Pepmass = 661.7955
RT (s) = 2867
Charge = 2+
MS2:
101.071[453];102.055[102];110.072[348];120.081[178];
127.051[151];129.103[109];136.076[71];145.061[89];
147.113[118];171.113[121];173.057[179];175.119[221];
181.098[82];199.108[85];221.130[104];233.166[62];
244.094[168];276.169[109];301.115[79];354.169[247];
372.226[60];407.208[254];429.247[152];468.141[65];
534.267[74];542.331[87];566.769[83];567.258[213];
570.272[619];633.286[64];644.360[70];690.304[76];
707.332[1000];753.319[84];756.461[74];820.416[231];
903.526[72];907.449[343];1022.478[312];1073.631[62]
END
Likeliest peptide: GDQDSIHYMTR
Chance of being right: 99%
Chemical formula: C54H83N17O20S; Monoisotopic mass: 1321.5721 Da; Mass error: +3.3 ppm; Explained intensity: 74%; Cleavages seen: 10 of 10; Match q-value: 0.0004; Source protein: Succinate dehydrogenase [ubiquinone] flavoprotein subunit, mitochondrial (SDH1, Q00711); Position in protein: 125-135; Taxon: Saccharomyces cerevisiae; Measured neutral mass: 1321.576 Da; Specificity: one end was not made by the enzyme
Assigned peaks:
- 707.332: y5
- 570.272: y4
- 101.071: Q immonium
- 110.072: H immonium
- 907.449: y7
- 1022.478: y8
- 407.208: y3
- 354.169: y5++
- 820.416: y6
- 175.119: y1
- 567.258: y9-NH3++
- 173.057: b2
- 244.094: internal DQ
- 276.169: y2
- 145.061: a2
- 753.319: b7
- 566.769: y9-H2O++
- 301.115: b3
- 690.304: y5-NH3
- 136.076: Y immonium
- 633.286: y10++

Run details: The sample analysed here came from Saccharomyces cerevisiae. Sample conditions: material: mitochondria; genotype: wild type; method: Orbitrap Exploris 480, DDA positive mode. Enzyme used for proteolysis: trypsin. How were the ions fragmented? By HCD.